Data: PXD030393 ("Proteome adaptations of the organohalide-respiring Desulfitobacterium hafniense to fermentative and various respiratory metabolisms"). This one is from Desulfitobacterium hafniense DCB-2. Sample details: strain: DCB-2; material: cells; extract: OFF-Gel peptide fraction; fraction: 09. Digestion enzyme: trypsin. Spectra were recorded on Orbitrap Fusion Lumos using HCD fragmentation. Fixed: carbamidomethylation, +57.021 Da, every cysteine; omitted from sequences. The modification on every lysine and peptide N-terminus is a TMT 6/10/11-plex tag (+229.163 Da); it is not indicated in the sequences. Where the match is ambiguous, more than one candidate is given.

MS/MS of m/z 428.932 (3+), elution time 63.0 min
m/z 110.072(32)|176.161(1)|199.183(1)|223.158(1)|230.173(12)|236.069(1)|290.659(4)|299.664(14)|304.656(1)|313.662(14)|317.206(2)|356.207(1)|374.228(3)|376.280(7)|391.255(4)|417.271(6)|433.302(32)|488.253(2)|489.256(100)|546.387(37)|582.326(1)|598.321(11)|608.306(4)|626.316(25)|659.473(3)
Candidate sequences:
* SGDHILGK - 0.99
Modified residues: only the fixed ones | Intensity explained: 88% | Bonds covered: 7 of 7 | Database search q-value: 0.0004 | Source protein: Beta-lactamase domain protein (Dhaf_4704, B8FXU8) | Organism: Desulfitobacterium hafniense | Peptide ends: one end was not made by the enzyme | Order not shown by the fragments: none
Peak labels: 376.280 = y1, 433.302 = y2, 546.387 = y3, 659.473 = y4, 317.206 = b1, 374.228 = b2, 489.256 = b3, 626.316 = b4, 313.662 = b4²⁺, 608.306 = b4-H2O, 304.656 = b4-H2O²⁺, 598.321 = a4, 110.072 = imm(H), 230.173 = intact tag